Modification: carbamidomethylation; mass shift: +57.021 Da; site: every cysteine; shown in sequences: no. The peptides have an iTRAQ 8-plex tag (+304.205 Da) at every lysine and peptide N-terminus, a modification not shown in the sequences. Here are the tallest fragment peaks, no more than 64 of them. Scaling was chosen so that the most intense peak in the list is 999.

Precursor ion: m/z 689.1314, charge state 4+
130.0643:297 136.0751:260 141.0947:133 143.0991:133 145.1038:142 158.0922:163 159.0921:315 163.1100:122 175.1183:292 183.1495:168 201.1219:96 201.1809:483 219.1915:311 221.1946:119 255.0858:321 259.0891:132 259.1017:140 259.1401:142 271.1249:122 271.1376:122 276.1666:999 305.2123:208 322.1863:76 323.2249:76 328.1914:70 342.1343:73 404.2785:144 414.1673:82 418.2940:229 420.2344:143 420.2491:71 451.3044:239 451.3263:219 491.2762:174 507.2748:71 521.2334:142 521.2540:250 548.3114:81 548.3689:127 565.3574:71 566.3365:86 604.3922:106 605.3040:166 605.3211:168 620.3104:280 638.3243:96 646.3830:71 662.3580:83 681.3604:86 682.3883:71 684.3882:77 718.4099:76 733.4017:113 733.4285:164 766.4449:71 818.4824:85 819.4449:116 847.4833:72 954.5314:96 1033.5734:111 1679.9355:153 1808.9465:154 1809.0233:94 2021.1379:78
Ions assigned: 175.1183 -> y1 +R, 276.1666 -> y2 +T, 521.2540 -> y5 +GGM, 620.3104 -> y6 +V, 733.4017 -> y7 +L, 420.2344 -> b1 +D, 491.2762 -> b2 +A, 605.3211 -> b3 +N, 718.4099 -> b4 +I, 733.4285 -> b8++, 1679.9355 -> b10 +VD, 954.5314 -> b12++ +EV, 2021.1379 -> b13 +L, 158.0922 -> y1-NH3, 259.1401 -> y2-NH3, 305.2123 -> cleaved tag
Best hit: DANISIKDVDEVLLVGGMTR
Probability: 0.99
Formula: C105[13C]14H205N31[15N]2O38S | Precursor mass error: -10.5 ppm | Explained intensity: 34% | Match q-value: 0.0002 | Neutral mass: 2752.496 Da

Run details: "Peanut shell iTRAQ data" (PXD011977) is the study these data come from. Sampled organism(s): Arachis hypogaea. Sample details: run type: fraction series; material: shell; extract: high-pH reversed-phase peptide fraction; itraq channels: mixed treatment conditions. Peptides were generated by digestion with trypsin. Note that the instrument was TripleTOF 5600.